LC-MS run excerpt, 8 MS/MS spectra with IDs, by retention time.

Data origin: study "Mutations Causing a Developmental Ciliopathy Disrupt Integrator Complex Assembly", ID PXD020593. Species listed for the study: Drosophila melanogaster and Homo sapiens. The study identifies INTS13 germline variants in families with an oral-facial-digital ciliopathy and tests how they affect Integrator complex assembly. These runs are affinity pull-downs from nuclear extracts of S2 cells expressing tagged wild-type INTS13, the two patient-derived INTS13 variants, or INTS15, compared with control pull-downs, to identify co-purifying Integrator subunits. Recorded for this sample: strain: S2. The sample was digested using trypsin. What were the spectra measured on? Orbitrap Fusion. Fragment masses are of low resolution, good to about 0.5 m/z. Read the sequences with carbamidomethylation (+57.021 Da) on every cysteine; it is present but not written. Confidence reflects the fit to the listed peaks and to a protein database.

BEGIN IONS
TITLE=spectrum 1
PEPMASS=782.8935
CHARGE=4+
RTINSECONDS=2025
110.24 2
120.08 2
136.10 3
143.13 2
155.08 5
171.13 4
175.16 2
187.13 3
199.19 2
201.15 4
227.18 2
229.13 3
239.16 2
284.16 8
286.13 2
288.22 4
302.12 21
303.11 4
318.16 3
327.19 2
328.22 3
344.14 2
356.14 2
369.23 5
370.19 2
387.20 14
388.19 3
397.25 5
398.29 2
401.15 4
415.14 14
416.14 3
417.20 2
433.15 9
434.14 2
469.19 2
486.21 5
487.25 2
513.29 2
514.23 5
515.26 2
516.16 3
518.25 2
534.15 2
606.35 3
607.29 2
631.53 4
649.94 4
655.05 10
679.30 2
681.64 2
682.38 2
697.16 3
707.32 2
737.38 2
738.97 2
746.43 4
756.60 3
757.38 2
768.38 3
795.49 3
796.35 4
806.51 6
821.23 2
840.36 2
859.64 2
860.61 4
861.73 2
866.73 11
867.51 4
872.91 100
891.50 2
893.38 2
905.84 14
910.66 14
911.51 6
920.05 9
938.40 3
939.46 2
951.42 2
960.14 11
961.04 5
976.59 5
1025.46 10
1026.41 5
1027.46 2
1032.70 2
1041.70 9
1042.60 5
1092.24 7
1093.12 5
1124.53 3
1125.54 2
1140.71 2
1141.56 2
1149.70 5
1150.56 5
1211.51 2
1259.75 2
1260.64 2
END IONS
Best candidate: ADDIVPGYDTYVTNELTHVSGLLHTELR, probability 99%
Modifications: none | Calculated mass: 3127.5462 Da | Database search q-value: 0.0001
Ion assignments:
| m/z | ion |
|---|---|
| 136.10 | immonium Y |
| 187.13 | b_2 |
| 284.16 | b_3-H2O |
| 288.22 | y_2 |
| 302.12 | b_3 |
| 387.20 | a_4 |
| 415.14 | b_4 |
| 416.14 | b_4 isotope |
| 514.23 | b_5 |
| 515.26 | b_5 isotope |
| 518.25 | y_4 |
| 655.05 | y_5 |
| 768.38 | y_6 |
| 866.73 | y_23-H2O+++ or y_23-NH3+++ |
| 872.91 | y_23+++ |
| 905.84 | y_24+++ |
| 910.66 | y_16++ |
| 938.40 | y_8 |
| 939.46 | y_8 isotope |
| 960.14 | y_17++ |
| 1025.46 | y_9 |
| 1026.41 | y_9 isotope |
| 1041.70 | y_18++ |
| 1092.24 | y_19++ |
| 1149.70 | y_20++ |

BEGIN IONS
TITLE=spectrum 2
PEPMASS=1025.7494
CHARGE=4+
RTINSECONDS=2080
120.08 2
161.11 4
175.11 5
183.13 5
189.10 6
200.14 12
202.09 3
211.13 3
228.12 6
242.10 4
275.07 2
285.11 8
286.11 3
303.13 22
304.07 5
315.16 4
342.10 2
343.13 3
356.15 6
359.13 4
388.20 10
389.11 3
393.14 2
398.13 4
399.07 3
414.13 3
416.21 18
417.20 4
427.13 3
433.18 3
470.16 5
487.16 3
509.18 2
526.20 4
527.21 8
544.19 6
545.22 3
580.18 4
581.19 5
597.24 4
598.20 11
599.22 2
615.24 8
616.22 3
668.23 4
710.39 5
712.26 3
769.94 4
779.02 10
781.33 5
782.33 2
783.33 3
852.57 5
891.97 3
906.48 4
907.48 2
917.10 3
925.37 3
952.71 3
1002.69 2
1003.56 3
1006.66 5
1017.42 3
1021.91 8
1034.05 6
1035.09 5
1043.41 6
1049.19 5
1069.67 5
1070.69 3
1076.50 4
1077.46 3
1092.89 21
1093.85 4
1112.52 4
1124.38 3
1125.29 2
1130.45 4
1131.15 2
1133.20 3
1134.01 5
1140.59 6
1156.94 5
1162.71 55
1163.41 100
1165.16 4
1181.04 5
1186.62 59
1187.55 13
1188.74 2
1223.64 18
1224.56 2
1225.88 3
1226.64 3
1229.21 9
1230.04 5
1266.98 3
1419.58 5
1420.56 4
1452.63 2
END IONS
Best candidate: TSNLQAPIMQLEGHEGEIFTAEFHPEGELLLSSGFDR, probability 99%
Modifications: none | Calculated mass: 4098.9633 Da | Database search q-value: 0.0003 | Protein match: U5 small nuclear ribonucleoprotein 40 kDa protein (Dmel\CG3436, Q9VPL0)
Ion assignments:
| m/z | ion |
|---|---|
| 120.08 | immonium F |
| 161.11 | a_2 |
| 175.11 | y_1 |
| 189.10 | b_2 |
| 285.11 | b_3-H2O |
| 303.13 | b_3 |
| 388.20 | a_4 |
| 416.21 | b_4 |
| 417.20 | b_4 isotope |
| 527.21 | b_5-NH3 |
| 544.19 | b_5 |
| 581.19 | y_5 |
| 598.20 | b_6-NH3 |
| 599.22 | b_6-NH3 isotope |
| 615.24 | b_6 |
| 616.22 | b_6 isotope |
| 668.23 | y_6 |
| 712.26 | b_7 |
| 779.02 | y_14++ |
| 781.33 | y_7 |
| 782.33 | y_7 isotope |
| 1076.50 | y_19++ |
| 1092.89 | y_29+++ |
| 1133.20 | y_20++ |
| 1162.71 | y_31+++ |
| 1186.62 | y_32+++ |
| 1229.21 | y_33+++ |

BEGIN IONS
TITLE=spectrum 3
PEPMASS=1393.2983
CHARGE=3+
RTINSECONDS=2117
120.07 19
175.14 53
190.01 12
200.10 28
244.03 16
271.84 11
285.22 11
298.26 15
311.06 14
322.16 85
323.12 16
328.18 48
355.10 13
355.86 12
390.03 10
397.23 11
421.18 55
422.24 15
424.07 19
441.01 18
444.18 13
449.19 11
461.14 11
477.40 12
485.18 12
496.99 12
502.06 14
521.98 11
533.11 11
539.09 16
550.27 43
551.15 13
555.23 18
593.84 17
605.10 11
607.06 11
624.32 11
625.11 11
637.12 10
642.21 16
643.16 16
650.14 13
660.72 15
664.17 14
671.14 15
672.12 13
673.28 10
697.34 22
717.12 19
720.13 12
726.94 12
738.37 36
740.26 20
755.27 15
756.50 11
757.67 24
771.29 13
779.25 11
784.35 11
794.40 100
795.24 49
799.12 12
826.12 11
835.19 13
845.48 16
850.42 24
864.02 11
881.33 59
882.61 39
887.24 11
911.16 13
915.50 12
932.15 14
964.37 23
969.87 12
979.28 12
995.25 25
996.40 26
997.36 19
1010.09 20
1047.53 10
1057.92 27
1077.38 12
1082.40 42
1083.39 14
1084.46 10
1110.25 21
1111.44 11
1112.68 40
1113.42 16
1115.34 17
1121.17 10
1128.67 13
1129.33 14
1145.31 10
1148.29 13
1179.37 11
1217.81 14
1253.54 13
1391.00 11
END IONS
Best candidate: AQQLNSLLDQQEGFGGGGGGNNSTFDNFAGNSNSPFEVFR, probability 90%
Modifications: none | Calculated mass: 4176.8798 Da | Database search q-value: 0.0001
Ion assignments:
| m/z | ion |
|---|---|
| 120.07 | immonium F |
| 175.14 | y_1 |
| 200.10 | b_2 |
| 322.16 | y_2 |
| 328.18 | b_3 |
| 421.18 | y_3 |
| 422.24 | y_3 isotope |
| 550.27 | y_4 |
| 551.15 | y_4 isotope |
| 555.23 | b_5 |
| 624.32 | b_6-H2O |
| 642.21 | b_6 |
| 697.34 | y_5 |
| 738.37 | b_7-NH3 |
| 794.40 | y_6 |
| 795.24 | y_6 isotope |
| 850.42 | b_8-H2O |
| 881.33 | y_7 |
| 1082.40 | y_9 |
| 1083.39 | y_9 isotope |
| 1253.54 | y_11 |

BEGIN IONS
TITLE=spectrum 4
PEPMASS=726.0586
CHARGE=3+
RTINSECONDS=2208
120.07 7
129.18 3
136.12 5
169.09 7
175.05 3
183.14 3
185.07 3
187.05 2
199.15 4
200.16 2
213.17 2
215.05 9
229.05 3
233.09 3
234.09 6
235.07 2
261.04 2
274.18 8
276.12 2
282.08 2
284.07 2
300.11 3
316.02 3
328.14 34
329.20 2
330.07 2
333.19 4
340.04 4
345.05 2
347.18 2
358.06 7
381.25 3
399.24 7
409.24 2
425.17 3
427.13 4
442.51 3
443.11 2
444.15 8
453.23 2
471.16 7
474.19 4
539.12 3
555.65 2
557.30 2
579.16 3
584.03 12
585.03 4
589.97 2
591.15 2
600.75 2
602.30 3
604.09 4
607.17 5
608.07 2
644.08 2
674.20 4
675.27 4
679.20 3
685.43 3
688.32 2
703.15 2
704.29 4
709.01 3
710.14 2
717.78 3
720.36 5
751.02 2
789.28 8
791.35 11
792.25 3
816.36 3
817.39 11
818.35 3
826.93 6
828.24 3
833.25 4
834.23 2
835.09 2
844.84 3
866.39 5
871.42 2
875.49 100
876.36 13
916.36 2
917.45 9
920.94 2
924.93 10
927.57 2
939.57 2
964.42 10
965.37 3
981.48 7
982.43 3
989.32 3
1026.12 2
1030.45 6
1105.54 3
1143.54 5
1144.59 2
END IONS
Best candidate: VDLVPAFQYLLKDAEAEVR, probability 99%
Modifications: none | Calculated mass: 2175.1576 Da | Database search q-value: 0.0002 | Protein match: Serine/threonine-protein phosphatase PP2A 65 kDa regulatory subunit (Pp2A-29B, P36179)
Ion assignments:
| m/z | ion |
|---|---|
| 120.07 | immonium F |
| 136.12 | immonium Y |
| 175.05 | y_1 |
| 187.05 | a_2 |
| 215.05 | b_2 |
| 274.18 | y_2 |
| 300.11 | a_3 |
| 328.14 | b_3 |
| 409.24 | b_4-H2O |
| 427.13 | b_4 |
| 474.19 | y_4 |
| 584.03 | y_15+++ |
| 789.28 | y_7 |
| 791.35 | y_13++ |
| 826.93 | y_14++ |
| 875.49 | y_15++ |
| 917.45 | y_8 |
| 924.93 | y_16++ |
| 981.48 | y_17++ |
| 1143.54 | y_10 |
| 1144.59 | y_10 isotope |

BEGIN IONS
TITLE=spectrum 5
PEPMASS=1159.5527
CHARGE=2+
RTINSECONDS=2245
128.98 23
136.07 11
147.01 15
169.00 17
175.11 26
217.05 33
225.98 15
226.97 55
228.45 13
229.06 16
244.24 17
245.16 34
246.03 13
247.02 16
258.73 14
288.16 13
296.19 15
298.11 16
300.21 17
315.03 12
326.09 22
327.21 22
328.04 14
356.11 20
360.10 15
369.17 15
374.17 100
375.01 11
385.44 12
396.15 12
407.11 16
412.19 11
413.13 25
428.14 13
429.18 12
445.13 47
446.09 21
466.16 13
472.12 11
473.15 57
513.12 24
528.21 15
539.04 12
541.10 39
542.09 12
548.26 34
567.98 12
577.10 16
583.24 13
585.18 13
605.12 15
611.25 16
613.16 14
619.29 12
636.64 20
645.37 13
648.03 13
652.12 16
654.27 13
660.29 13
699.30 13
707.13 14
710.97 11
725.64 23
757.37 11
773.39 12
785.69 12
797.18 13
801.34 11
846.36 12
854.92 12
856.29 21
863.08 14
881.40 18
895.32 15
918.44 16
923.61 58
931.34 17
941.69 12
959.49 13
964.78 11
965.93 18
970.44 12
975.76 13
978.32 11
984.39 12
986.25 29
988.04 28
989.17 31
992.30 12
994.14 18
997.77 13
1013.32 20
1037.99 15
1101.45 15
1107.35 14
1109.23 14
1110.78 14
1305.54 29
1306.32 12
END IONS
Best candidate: FPEVPEWQPDDDVTDFILR, probability 99%
Modifications: none | Calculated mass: 2317.0903 Da | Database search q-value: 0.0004 | Protein match: DNA-directed RNA polymerase I subunit RPA2 (Polr1B, P20028)
Ion assignments:
| m/z | ion |
|---|---|
| 175.11 | y_1 |
| 217.05 | a_2 |
| 226.97 | b_2-H2O |
| 245.16 | b_2 |
| 288.16 | y_2 |
| 356.11 | b_3-H2O |
| 374.17 | b_3 |
| 375.01 | b_3 isotope |
| 445.13 | a_4 |
| 473.15 | b_4 |
| 548.26 | y_4 |
| 699.30 | b_6 |
| 846.36 | y_7-NH3 |
| 923.61 | y_15++ |
| 978.32 | y_8 |
| 1013.32 | b_8 |
| 1305.54 | y_11 |

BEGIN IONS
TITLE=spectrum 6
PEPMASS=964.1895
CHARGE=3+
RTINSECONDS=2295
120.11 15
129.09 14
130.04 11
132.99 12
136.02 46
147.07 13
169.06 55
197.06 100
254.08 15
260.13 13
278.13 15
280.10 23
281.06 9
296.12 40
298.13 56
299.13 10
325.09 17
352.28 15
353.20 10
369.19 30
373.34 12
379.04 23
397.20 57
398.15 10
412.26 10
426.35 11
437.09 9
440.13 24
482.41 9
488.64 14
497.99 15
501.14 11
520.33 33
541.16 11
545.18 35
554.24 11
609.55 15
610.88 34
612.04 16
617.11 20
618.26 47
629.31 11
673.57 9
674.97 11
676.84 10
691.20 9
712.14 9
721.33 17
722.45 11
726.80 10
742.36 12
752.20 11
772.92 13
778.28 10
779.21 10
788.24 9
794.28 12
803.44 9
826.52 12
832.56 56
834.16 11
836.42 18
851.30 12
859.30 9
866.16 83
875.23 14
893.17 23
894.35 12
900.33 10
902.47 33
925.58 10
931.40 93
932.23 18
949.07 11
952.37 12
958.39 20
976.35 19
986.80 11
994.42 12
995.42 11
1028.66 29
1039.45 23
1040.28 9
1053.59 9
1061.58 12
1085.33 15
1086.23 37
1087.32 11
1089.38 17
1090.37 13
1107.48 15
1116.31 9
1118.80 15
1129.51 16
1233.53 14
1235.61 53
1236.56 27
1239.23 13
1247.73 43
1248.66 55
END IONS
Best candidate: VPVTPNLNGTILCYLPVHCIQQLLK, probability 99%
Modifications: only the fixed ones | Calculated mass: 2889.5609 Da | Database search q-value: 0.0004 | Protein match: Integrator complex subunit 2 (IntS2, Q9VX31)
Ion assignments:
| m/z | ion |
|---|---|
| 129.09 | y_1-H2O |
| 136.02 | immonium Y |
| 147.07 | y_1 |
| 169.06 | a_2 |
| 197.06 | b_2 |
| 260.13 | y_2 |
| 278.13 | b_3-H2O |
| 296.12 | b_3 |
| 369.19 | a_4 |
| 373.34 | y_3 |
| 397.20 | b_4 |
| 398.15 | b_4 isotope |
| 501.14 | y_4 |
| 520.33 | y_8++ |
| 618.26 | y_10++ |
| 629.31 | y_5 |
| 674.97 | y_11++ |
| 721.33 | b_7 |
| 742.36 | y_6 |
| 836.42 | y_13++ |
| 866.16 | y_22+++ |
| 893.17 | y_14++ |
| 902.47 | y_7 |
| 931.40 | y_24+++ |
| 958.39 | prec-H2O+++ |
| 1028.66 | y_17++ |
| 1039.45 | y_8 |
| 1040.28 | y_8 isotope |
| 1235.61 | y_10 |
| 1236.56 | y_10 isotope |
| 1247.73 | y_21++ |

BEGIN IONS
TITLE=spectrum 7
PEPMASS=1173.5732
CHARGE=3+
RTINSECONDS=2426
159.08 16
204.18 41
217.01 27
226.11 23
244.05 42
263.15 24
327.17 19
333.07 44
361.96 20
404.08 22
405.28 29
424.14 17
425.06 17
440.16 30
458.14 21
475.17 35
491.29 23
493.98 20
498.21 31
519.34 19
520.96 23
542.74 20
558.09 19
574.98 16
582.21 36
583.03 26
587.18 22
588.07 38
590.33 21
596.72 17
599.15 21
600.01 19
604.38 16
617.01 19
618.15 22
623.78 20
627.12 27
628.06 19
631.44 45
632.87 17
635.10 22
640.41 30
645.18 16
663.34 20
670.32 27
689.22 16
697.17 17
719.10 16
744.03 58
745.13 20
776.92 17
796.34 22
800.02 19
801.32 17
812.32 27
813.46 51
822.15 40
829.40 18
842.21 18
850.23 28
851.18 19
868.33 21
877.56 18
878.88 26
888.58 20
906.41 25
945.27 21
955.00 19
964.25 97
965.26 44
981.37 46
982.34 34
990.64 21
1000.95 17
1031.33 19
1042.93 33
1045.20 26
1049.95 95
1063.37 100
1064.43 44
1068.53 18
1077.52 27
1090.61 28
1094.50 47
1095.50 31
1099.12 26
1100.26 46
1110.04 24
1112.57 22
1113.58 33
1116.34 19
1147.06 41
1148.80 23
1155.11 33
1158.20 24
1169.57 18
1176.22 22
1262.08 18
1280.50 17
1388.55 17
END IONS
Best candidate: WNNHQSTLISVFDTLLENETLVDCTLAAEGK, probability 99%
Modifications: only the fixed ones | Calculated mass: 3517.7035 Da | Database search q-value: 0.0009
Ion assignments:
| m/z | ion |
|---|---|
| 159.08 | immonium W |
| 204.18 | y_2 |
| 333.07 | y_3 |
| 404.08 | y_4 |
| 458.14 | y_5-NH3 |
| 475.17 | y_5 |
| 491.29 | b_8++ |
| 588.07 | y_6 |
| 689.22 | y_7 |
| 850.23 | b_7-H2O |
| 851.18 | b_7-H2O isotope |
| 868.33 | b_7 |
| 878.88 | b_15++ |
| 964.25 | y_9 |
| 965.26 | y_9 isotope |
| 981.37 | b_8 |
| 982.34 | b_8 isotope |
| 1063.37 | y_10 |
| 1064.43 | y_10 isotope |
| 1077.52 | b_9-NH3 |
| 1094.50 | b_9 |
| 1095.50 | b_9 isotope |
| 1112.57 | b_19-H2O++ |
| 1169.57 | y_21++ |
| 1280.50 | b_11 |
| 1388.55 | y_13-H2O |

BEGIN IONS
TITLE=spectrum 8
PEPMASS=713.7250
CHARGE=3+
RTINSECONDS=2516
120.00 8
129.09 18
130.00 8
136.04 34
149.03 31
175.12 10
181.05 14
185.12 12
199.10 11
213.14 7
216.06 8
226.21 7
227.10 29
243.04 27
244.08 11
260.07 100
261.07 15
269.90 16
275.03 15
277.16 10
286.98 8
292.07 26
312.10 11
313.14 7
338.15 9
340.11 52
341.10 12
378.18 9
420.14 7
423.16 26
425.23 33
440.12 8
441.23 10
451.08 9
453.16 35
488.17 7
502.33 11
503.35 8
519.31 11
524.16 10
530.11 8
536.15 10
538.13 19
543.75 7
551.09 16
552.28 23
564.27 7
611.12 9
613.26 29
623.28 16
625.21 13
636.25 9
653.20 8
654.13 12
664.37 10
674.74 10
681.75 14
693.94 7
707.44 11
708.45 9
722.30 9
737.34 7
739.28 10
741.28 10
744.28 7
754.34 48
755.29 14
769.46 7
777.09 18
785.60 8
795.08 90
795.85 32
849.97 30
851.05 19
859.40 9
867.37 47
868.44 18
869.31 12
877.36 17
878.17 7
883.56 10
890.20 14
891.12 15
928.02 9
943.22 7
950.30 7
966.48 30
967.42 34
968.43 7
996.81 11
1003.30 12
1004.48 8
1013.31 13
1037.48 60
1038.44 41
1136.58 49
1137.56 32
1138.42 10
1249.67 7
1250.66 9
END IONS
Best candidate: MQYQPELIVAVITDLLHR, probability 99%
Modifications: none | Calculated mass: 2138.1558 Da | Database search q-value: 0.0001
Ion assignments:
| m/z | ion |
|---|---|
| 136.04 | immonium Y |
| 175.12 | y_1 |
| 213.14 | y_3++ |
| 243.04 | b_2-NH3 |
| 260.07 | b_2 |
| 312.10 | y_2 |
| 423.16 | b_3 |
| 425.23 | y_3 |
| 519.31 | y_9++ |
| 538.13 | y_4 |
| 551.09 | b_4 |
| 625.21 | y_11++ |
| 636.25 | y_5-NH3 |
| 653.20 | y_5 |
| 681.75 | y_12++ |
| 744.28 | b_13++ |
| 754.34 | y_6 |
| 755.29 | y_6 isotope |
| 795.08 | y_14++ |
| 859.40 | y_15++ |
| 867.37 | y_7 |
| 868.44 | y_7 isotope |
| 966.48 | y_8 |
| 1037.48 | y_9 |
| 1038.44 | y_9 isotope |
| 1136.58 | y_10 |
| 1137.56 | y_10 isotope |
| 1249.67 | y_11 |